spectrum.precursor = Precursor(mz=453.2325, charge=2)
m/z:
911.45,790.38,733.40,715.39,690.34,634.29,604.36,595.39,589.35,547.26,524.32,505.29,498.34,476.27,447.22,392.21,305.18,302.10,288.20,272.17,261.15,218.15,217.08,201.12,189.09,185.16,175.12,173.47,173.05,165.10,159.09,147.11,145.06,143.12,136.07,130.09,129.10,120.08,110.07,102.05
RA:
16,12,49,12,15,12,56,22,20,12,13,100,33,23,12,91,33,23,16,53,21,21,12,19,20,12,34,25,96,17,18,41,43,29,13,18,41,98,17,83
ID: [Carbamyl]-EEVLSSAK
Chance of being right: 90%
Modified residues: carbamylation on the N-terminus
Elemental formula: C37H64N10O16
Monoisotopic mass: 904.4502 Da
Error: +0.3 ppm
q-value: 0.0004
Organism: Labeo rohita
Marked peaks: Imm-E (102.05) | y1-H2O (129.10) | y1-NH3 (130.09) | a1 (145.06) | y1 (147.11) | b1 (173.05) | y2-NH3 (201.12) | y2 (218.15) | b2 (302.10) | y3 (305.18) | y4 (392.21) | y5 (505.29) | y6 (604.36) | y7-H2O (715.39) | y7 (733.40)

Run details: Taxonomy: Labeo rohita. Conditions of this sample: material: intestine tissue; treatment: vehicle (PBS injection); time: 48 hours post infection. Peptides were produced with trypsin as the protease. Precursors were fragmented using HCD; instrument: Orbitrap Fusion.